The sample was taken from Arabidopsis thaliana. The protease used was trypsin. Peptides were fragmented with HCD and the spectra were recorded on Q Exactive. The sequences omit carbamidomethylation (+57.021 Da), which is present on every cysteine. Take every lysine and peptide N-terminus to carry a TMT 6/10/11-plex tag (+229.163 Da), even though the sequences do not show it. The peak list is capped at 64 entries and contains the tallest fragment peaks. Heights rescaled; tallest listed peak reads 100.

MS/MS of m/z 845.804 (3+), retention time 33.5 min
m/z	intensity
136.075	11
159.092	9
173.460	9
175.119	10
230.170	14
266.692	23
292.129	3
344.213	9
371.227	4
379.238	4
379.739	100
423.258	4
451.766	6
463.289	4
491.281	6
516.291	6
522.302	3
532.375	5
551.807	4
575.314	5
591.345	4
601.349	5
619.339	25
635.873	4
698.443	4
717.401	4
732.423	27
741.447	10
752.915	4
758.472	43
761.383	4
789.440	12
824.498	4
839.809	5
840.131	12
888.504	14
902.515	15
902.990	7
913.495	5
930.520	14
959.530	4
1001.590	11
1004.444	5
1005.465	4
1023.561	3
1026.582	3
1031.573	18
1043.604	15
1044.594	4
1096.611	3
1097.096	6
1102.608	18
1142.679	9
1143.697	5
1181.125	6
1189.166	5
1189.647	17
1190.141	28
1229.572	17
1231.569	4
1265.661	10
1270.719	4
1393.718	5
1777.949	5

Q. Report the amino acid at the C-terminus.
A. Arginine, written R.

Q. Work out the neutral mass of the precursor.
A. 2534.390 Da [(m/z − 1.00728) × 3].

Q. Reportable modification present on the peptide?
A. No modification to report.

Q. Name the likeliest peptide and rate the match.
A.
1. NFQILGEAYQVLGDPEKR	very high, 99%

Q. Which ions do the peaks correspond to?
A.
  136.075 immonium Y
  175.119 y1
  230.170 whole tag
  266.692 y2(2+)
  292.129 internal YQ
  344.213 b1
  371.227 y4-NH3(2+)
  379.739 y4(2+)
  463.289 a2
  491.281 b2
  522.302 y7(2+)
  532.375 y2
  591.345 a3
  619.339 b3
  635.873 y9(2+)
  717.401 y10(2+)
  732.423 b4
  741.447 y4-NH3
  752.915 y11(2+)
  758.472 y4
  839.809 prec-H2O(3+)
  840.131 prec-NH3(3+)
  913.495 y6-NH3
  930.520 y6
  1026.582 y7-NH3
  1031.573 b7
  1043.604 y7
  1096.611 y17(2+)
  1102.608 b8
  1142.679 y8
  1265.661 b9
  1270.719 y9
  1393.718 b10
  1777.949 b14

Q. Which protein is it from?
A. (thale cress) hypothetical protein (At4g39150, A0A384LIF6), residues 47 to 64.

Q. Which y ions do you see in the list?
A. y1, y2, y4, y6, y7, y8, y9, y10, y11 and y17.

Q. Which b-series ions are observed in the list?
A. b1, b2, b3, b4, b7, b8, b9, b10 and b14.

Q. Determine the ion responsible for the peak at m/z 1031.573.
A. m/z 1031.573 is b7: the first 7 residues (NFQILGE), charge 1+.